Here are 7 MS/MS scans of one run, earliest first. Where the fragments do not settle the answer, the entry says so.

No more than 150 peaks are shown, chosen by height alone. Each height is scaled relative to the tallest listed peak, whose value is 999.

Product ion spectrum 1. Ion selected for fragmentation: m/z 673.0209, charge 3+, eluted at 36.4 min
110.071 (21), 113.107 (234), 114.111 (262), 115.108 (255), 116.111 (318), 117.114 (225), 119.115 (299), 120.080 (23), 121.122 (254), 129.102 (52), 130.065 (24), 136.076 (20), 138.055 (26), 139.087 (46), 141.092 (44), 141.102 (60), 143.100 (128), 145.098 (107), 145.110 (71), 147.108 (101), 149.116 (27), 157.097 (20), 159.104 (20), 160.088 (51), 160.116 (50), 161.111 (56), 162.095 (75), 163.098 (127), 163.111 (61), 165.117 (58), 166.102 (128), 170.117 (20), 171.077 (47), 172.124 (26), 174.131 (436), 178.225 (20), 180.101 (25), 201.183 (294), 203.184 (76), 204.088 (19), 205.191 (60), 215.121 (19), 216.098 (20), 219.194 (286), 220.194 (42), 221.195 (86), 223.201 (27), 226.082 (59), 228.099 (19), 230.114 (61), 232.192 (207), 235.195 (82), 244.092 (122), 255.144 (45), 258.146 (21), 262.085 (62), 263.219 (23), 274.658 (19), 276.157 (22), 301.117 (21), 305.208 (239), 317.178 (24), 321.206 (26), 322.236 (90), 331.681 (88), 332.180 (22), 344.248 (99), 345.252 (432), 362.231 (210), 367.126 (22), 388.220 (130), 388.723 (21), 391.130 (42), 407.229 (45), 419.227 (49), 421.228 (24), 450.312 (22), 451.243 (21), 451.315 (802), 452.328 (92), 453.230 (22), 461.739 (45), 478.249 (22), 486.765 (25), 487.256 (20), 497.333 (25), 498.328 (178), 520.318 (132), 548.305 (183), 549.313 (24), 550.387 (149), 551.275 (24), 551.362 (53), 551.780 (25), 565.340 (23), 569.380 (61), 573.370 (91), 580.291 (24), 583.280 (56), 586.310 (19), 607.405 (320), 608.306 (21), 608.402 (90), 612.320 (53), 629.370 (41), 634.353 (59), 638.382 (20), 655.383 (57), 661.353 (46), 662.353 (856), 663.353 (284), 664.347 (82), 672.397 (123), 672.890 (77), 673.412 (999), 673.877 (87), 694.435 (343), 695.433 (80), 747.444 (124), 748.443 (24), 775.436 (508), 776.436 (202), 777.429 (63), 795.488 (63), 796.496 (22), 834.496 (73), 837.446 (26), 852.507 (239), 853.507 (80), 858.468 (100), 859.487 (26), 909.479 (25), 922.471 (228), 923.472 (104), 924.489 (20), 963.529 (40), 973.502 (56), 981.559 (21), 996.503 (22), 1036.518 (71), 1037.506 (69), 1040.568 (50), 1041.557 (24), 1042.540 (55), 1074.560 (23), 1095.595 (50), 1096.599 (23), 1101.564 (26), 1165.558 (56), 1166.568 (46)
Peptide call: [iTRAQ8plex]-GWNLM[Oxidation]N[Deamidated]QGTSGVK[iTRAQ8plex]
Probability: 0.50
Could also be: [iTRAQ8plex]-GWNLM[Oxidation]NQ[Deamidated]GTSGVK[iTRAQ8plex] (confidence 0.45)
Source protein: Vitamin K-dependent protein S (PROS1, P07224)
Taxon: Bos taurus
Ion assignments, assuming the first:
* 451.315 = y(1)
* 550.387 = y(2)
* 607.405 = y(3)
* 694.435 = y(4)
* 795.488 = y(5)
* 852.507 = y(6)
* 1095.595 = y(8)
* 362.231 = b(1)
* 548.305 = b(2)
* 662.353 = b(3)
* 775.436 = b(4)
* 922.471 = b(5)
* 1037.506 = b(6)
* 1165.558 = b(7)
* 834.496 = y(6)-H2O
* 963.529 = y(7)-NH3
* 858.468 = b(5)-CH4SO
* 973.502 = b(6)-CH4SO
* 1101.564 = b(7)-CH4SO
* 520.318 = a(2)
* 634.353 = a(3)
* 747.444 = a(4)
* 129.102 = GV-CO internal
* 157.097 = GV internal
* 216.098 = N[Deamidated]Q-CO internal
* 244.092 = N[Deamidated]Q internal
* 113.107 = tag reporter
* 114.111 = tag reporter
* 115.108 = tag reporter
* 116.111 = tag reporter
* 117.114 = tag reporter
* 119.115 = tag reporter
* 121.122 = tag reporter
* 549.313 = b(2) isotope
* 663.353 = b(3) isotope
* 695.433 = y(4) isotope
* 748.443 = a(4) isotope
* 776.436 = b(4) isotope
* 796.496 = y(5) isotope
* 853.507 = y(6) isotope
* 923.472 = b(5) isotope
* 1096.599 = y(8) isotope
* 1166.568 = b(7) isotope

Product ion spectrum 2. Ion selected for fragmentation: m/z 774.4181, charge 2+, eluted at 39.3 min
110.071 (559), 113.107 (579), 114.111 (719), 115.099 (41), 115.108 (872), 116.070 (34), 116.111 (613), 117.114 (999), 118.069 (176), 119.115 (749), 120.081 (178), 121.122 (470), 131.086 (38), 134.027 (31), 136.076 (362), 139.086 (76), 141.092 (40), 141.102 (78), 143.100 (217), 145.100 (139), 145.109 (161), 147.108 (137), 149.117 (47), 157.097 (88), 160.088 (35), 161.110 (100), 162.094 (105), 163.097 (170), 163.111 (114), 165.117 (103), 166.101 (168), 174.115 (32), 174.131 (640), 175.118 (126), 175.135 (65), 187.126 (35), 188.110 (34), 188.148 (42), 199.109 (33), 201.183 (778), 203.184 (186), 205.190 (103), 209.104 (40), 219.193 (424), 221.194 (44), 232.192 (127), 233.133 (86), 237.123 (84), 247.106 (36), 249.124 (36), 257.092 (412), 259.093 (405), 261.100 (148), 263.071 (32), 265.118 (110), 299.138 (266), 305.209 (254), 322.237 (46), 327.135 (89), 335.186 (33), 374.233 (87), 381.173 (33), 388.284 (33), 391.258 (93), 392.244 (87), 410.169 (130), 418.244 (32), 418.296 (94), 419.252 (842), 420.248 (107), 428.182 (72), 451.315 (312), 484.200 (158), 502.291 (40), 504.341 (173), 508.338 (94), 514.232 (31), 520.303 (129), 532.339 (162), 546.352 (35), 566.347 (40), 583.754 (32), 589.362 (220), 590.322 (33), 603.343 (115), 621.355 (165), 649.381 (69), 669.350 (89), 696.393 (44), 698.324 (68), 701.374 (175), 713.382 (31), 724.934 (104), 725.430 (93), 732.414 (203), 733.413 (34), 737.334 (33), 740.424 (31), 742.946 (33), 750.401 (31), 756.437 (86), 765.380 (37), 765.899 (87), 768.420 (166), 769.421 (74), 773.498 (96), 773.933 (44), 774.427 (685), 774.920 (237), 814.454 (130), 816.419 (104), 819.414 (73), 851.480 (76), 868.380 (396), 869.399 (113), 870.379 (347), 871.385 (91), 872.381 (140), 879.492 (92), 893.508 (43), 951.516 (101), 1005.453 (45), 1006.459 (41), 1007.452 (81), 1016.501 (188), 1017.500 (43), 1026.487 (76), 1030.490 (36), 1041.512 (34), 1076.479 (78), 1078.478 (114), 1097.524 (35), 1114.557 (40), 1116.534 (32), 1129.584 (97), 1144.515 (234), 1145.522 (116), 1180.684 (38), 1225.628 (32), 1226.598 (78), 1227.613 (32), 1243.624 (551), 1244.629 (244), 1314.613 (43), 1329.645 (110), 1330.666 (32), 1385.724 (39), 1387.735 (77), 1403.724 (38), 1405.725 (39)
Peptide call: [+304.2054]-NIGE[+14.0157]FC[+58.0055]GK[+304.2054]
Probability: 0.40
Could also be: none close
Ion assignments:
* 451.315 = y(1)
* 508.338 = y(2)
* 669.350 = y(3)
* 816.419 = y(4)
* 1016.501 = y(6)
* 1129.584 = y(7)
* 419.252 = b(1)
* 532.339 = b(2)
* 589.362 = b(3)
* 732.414 = b(4)
* 879.492 = b(5)
* 1097.524 = b(7)
* 391.258 = a(1)
* 504.341 = a(2)
* 765.899 = precursor-NH3^2
* 305.209 = tag ion
* 113.107 = tag reporter
* 114.111 = tag reporter
* 115.108 = tag reporter
* 116.111 = tag reporter
* 117.114 = tag reporter
* 119.115 = tag reporter
* 121.122 = tag reporter
* 733.413 = b(4) isotope
* 1017.500 = y(6) isotope

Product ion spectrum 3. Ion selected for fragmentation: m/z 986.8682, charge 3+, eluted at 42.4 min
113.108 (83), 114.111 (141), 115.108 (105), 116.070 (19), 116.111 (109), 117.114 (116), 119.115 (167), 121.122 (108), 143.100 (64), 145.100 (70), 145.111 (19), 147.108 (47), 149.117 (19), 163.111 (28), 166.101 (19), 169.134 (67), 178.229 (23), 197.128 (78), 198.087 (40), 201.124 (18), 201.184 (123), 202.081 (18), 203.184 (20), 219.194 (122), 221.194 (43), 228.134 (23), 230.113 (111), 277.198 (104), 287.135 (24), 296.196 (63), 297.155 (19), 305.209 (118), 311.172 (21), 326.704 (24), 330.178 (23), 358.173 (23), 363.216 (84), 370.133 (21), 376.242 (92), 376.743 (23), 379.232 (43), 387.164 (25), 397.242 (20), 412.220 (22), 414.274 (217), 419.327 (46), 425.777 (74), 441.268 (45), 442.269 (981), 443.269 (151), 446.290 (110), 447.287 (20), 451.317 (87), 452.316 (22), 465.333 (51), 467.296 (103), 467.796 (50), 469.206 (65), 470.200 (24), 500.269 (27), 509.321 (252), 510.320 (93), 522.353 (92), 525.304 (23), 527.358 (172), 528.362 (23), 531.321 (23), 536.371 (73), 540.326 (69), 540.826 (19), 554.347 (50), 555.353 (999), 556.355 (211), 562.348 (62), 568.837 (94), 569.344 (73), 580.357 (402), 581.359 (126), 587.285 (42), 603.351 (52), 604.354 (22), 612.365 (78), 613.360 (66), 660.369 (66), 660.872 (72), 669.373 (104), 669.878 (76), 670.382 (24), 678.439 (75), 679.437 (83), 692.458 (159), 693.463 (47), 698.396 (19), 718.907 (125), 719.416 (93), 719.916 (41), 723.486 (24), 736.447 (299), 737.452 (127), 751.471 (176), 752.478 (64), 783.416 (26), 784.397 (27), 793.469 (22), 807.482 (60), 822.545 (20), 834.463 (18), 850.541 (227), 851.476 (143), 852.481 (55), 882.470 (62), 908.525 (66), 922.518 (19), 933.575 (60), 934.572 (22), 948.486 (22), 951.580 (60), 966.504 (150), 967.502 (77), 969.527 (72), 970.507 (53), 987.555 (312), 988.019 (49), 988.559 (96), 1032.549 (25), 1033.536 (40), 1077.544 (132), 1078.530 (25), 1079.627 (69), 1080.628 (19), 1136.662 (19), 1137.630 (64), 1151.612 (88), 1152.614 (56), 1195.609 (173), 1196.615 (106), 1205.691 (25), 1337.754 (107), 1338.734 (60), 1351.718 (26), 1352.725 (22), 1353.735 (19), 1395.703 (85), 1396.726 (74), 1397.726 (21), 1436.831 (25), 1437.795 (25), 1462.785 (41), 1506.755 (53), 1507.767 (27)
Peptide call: no confident match

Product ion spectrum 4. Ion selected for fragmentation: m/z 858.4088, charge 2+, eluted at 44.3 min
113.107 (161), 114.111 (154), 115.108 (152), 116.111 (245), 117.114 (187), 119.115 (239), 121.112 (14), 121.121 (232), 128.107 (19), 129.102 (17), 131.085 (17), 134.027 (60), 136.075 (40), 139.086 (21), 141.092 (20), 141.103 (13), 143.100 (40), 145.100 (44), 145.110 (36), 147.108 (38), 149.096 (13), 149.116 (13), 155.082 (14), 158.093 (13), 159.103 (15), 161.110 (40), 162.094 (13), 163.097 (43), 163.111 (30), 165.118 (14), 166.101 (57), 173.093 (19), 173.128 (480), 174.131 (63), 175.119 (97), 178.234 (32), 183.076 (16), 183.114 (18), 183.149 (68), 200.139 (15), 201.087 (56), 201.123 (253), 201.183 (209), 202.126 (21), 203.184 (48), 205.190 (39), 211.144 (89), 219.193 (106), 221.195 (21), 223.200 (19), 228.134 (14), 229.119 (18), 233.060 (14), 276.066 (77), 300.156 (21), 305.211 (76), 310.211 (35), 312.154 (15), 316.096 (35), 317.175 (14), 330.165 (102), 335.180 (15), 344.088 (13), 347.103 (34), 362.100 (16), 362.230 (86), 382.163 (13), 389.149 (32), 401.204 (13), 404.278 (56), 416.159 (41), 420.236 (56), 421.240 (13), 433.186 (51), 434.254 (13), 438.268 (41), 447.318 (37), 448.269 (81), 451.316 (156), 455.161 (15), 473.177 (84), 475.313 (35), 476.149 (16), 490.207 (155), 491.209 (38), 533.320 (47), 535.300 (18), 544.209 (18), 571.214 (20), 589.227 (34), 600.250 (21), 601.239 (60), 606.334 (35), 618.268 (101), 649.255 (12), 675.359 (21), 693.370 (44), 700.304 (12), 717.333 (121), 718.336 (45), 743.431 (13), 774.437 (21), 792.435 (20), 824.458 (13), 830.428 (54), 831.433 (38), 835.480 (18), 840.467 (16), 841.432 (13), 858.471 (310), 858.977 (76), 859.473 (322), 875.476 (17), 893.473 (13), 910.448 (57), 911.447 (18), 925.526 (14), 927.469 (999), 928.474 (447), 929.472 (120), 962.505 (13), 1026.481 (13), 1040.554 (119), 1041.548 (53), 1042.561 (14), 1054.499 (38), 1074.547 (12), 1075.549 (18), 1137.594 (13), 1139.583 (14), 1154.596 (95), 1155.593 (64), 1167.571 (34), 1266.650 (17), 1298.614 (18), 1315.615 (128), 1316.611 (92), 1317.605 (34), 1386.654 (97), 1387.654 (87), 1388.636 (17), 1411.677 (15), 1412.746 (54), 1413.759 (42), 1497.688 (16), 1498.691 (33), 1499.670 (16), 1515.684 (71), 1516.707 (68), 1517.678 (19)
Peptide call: TVEAC[+58.0055]NLPIVQGPC[+58.0055]R
Probability: 0.90
Could also be: none close
Ion assignments:
* 175.119 = y(1)
* 433.186 = y(3)
* 490.207 = y(4)
* 618.268 = y(5)
* 717.333 = y(6)
* 927.469 = y(8)
* 1040.554 = y(9)
* 1154.596 = y(10)
* 1315.615 = y(11)
* 1386.654 = y(12)
* 1515.684 = y(13)
* 201.123 = b(2)
* 330.165 = b(3)
* 401.204 = b(4)
* 158.093 = y(1)-NH3
* 416.159 = y(3)-NH3
* 473.177 = y(4)-NH3
* 601.239 = y(5)-NH3
* 700.304 = y(6)-NH3
* 910.448 = y(8)-NH3
* 1497.688 = y(13)-H2O
* 183.114 = b(2)-H2O
* 312.154 = b(3)-H2O
* 544.209 = b(5)-H2O
* 173.128 = a(2)
* 155.082 = GP internal
* 173.093 = EA-CO internal
* 183.076 = EA-H2O internal
* 183.149 = LP-CO internal
* 200.139 = NL-CO internal
* 201.087 = EA internal
* 211.144 = LP internal
* 228.134 = NL internal
* 229.119 = VE internal
* 233.060 = AC[+58.0055] internal
* 276.066 = C[+58.0055]N internal
* 300.156 = VEA internal
* 310.211 = PIV internal
* 316.096 = GPC[+58.0055] internal
* 347.103 = AC[+58.0055]N internal
* 362.100 = EAC[+58.0055] internal
* 389.149 = C[+58.0055]NL internal
* 438.268 = NLPI internal
* 113.107 = tag reporter
* 114.111 = tag reporter
* 115.108 = tag reporter
* 116.111 = tag reporter
* 117.114 = tag reporter
* 119.115 = tag reporter
* 121.112 = tag reporter
* 121.121 = tag reporter
* 174.131 = a(2) isotope
* 202.126 = b(2) isotope
* 491.209 = y(4) isotope
* 718.336 = y(6) isotope
* 911.447 = y(8)-NH3 isotope
* 928.474 = y(8) isotope
* 929.472 = y(8) 2nd isotope
* 1041.548 = y(9) isotope
* 1155.593 = y(10) isotope
* 1316.611 = y(11) isotope
* 1317.605 = y(11) 2nd isotope
* 1387.654 = y(12) isotope

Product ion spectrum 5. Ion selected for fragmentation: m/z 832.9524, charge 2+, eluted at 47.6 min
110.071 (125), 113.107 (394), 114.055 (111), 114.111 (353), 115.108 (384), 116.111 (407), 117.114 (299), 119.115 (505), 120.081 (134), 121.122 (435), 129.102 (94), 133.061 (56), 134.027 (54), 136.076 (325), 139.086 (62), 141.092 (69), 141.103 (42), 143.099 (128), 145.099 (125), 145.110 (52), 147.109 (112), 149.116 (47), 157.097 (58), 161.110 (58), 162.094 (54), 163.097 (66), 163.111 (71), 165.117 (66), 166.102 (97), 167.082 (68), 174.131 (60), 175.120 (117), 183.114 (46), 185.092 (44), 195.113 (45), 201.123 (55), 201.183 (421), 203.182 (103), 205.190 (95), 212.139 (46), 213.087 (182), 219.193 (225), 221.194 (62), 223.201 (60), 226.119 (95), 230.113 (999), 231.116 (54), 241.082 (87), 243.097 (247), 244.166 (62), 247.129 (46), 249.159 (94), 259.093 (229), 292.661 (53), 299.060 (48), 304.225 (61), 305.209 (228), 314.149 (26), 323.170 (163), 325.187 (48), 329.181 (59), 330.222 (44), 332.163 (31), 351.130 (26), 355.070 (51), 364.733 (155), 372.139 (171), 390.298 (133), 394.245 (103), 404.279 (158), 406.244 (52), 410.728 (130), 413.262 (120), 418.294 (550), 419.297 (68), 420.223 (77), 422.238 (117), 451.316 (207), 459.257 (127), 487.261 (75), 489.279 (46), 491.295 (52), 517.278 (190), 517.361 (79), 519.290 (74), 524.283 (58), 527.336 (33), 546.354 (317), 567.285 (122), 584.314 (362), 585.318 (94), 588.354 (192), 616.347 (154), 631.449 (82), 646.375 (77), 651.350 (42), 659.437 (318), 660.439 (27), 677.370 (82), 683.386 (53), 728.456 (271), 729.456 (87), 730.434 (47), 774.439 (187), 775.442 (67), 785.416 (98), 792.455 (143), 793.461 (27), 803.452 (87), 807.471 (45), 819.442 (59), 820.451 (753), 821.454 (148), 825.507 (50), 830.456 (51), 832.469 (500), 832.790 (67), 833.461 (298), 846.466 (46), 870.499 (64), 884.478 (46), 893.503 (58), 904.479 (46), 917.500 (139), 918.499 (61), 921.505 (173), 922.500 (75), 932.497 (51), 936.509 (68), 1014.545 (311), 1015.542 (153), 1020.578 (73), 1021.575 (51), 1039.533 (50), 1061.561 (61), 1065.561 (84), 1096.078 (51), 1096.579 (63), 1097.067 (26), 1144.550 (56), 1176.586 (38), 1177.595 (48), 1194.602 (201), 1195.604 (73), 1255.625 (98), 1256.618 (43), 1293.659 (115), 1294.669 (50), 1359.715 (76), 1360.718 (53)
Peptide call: [+304.2054]-IQLC[+58.0055]PPPPQVPN
Probability: 0.90
Could also be: none close
Source protein: Complement factor H (CFH, Q28085)
Taxon: Bos taurus
Ion assignments:
* 133.061 = y(1)
* 230.113 = y(2)
* 329.181 = y(3)
* 651.350 = y(6)
* 418.294 = b(1)
* 546.354 = b(2)
* 659.437 = b(3)
* 820.451 = b(4)
* 917.500 = b(5)
* 1014.545 = b(6)
* 213.087 = y(2)-NH3
* 390.298 = a(1)
* 631.449 = a(3)
* 792.455 = a(4)
* 323.170 = PPQ internal
* 325.187 = PQV internal
* 420.223 = PPPQ internal
* 422.238 = PPQV internal
* 517.278 = PPPPQ internal
* 519.290 = PPPQV internal
* 616.347 = PPPPQV internal
* 305.209 = tag ion
* 113.107 = tag reporter
* 114.111 = tag reporter
* 115.108 = tag reporter
* 116.111 = tag reporter
* 117.114 = tag reporter
* 119.115 = tag reporter
* 121.122 = tag reporter
* 231.116 = y(2) isotope
* 419.297 = b(1) isotope
* 660.439 = b(3) isotope
* 793.461 = a(4) isotope
* 821.454 = b(4) isotope
* 918.499 = b(5) isotope
* 1015.542 = b(6) isotope

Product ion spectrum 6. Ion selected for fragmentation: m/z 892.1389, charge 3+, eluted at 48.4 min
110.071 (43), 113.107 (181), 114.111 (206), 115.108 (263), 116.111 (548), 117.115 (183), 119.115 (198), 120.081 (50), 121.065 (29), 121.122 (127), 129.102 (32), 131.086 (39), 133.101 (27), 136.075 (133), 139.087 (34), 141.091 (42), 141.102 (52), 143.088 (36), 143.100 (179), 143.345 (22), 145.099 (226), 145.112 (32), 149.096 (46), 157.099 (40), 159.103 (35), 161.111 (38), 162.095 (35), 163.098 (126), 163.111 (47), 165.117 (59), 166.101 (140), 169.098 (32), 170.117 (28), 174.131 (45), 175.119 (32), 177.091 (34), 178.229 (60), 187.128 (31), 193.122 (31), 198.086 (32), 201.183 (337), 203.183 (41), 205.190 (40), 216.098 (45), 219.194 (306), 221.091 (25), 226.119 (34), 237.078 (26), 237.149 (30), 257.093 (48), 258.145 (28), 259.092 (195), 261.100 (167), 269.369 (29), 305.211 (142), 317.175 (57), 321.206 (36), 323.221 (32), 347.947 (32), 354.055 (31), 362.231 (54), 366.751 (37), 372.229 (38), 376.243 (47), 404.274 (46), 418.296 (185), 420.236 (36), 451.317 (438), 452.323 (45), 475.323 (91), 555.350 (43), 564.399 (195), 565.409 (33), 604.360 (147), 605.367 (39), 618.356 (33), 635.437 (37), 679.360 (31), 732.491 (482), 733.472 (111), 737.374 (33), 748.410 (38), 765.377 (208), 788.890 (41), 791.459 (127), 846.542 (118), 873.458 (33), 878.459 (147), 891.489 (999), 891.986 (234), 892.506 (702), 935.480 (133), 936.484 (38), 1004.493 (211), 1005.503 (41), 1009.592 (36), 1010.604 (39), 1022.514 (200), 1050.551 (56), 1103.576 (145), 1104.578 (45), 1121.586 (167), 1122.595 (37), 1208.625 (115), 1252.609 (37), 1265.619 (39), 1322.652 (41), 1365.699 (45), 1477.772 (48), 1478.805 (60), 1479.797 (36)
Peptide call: [+304.2054]-EC[+58.0055]LGGISRDGDISYNPALK[+304.2054]
Probability: 0.85
Could also be: none close
Source protein: Ig heavy chain variable region (A0A6B9SE14)
Taxon: Bos taurus
Ion assignments:
* 451.317 = y(1)
* 564.399 = y(2)
* 635.437 = y(3)
* 732.491 = y(4)
* 366.751 = y(4)^2
* 846.542 = y(5)
* 1009.592 = y(6)
* 765.377 = b(4)
* 935.480 = b(6)
* 1022.514 = b(7)
* 1004.493 = b(7)-H2O
* 737.374 = a(4)
* 258.145 = GIS internal
* 136.075 = imm Y
* 305.211 = tag ion
* 113.107 = tag reporter
* 114.111 = tag reporter
* 115.108 = tag reporter
* 116.111 = tag reporter
* 117.115 = tag reporter
* 119.115 = tag reporter
* 121.122 = tag reporter
* 452.323 = y(1) isotope
* 936.484 = b(6) isotope
* 1005.503 = b(7)-H2O isotope
* 1010.604 = y(6) isotope

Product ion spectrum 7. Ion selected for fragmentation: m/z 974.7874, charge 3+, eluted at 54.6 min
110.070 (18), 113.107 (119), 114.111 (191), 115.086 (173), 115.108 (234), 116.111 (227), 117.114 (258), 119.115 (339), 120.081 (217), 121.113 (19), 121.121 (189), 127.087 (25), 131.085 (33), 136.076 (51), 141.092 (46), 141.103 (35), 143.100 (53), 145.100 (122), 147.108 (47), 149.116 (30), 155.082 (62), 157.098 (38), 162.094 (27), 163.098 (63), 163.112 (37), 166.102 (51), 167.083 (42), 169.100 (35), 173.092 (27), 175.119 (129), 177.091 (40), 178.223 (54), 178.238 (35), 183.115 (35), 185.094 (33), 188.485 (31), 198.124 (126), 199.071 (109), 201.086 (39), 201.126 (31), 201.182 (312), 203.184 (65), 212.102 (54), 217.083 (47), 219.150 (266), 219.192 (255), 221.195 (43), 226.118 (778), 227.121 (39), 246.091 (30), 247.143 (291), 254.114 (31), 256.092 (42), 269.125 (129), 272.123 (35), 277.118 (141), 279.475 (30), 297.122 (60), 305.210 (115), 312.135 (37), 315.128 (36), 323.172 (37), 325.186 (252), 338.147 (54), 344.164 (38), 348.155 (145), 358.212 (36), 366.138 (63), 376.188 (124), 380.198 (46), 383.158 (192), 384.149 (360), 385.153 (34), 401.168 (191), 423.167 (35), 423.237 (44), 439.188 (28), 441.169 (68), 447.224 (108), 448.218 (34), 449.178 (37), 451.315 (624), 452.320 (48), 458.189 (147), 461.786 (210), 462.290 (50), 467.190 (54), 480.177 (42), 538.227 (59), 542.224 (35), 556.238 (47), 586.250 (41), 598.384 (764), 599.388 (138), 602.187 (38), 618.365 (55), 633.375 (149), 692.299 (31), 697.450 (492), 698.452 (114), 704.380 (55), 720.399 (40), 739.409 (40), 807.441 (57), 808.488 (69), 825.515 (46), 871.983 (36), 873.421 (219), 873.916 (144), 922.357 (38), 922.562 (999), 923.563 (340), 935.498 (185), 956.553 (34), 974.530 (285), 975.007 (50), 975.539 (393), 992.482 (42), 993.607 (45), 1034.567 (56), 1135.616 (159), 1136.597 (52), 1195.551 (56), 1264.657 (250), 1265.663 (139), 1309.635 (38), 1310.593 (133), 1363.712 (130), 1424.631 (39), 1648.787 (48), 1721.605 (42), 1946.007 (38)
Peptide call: VFEAMNSYDLGC[+58.0055]GPGGGDTAPQVFK[+304.2054]
Probability: 0.90
Could also be: none close
Ion assignments:
* 451.315 = y(1)
* 598.384 = y(2)
* 697.450 = y(3)
* 825.515 = y(4)
* 922.562 = y(5)
* 461.786 = y(5)^2
* 993.607 = y(6)
* 739.409 = y(12)^2
* 247.143 = b(2)
* 376.188 = b(3)
* 447.224 = b(4)
* 692.299 = b(6)
* 808.488 = y(4)-NH3
* 1363.712 = y(11)-NH3
* 219.150 = a(2)
* 212.102 = GPG internal
* 269.125 = GPGG internal
* 325.186 = PQV internal
* 348.155 = FEA internal
* 384.149 = PGGGD internal
* 136.076 = imm Y
* 305.210 = tag ion
* 113.107 = tag reporter
* 114.111 = tag reporter
* 115.108 = tag reporter
* 116.111 = tag reporter
* 117.114 = tag reporter
* 119.115 = tag reporter
* 121.113 = tag reporter
* 121.121 = tag reporter
* 385.153 = PGGGD internal isotope
* 452.320 = y(1) isotope
* 462.290 = y(5)^2 isotope
* 599.388 = y(2) isotope
* 698.452 = y(3) isotope
* 923.563 = y(5) isotope

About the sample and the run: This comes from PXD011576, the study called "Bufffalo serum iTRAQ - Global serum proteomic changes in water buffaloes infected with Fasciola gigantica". This one is from Bos taurus. The digestion used trypsin. Which instrument and fragmentation? LTQ Orbitrap and HCD.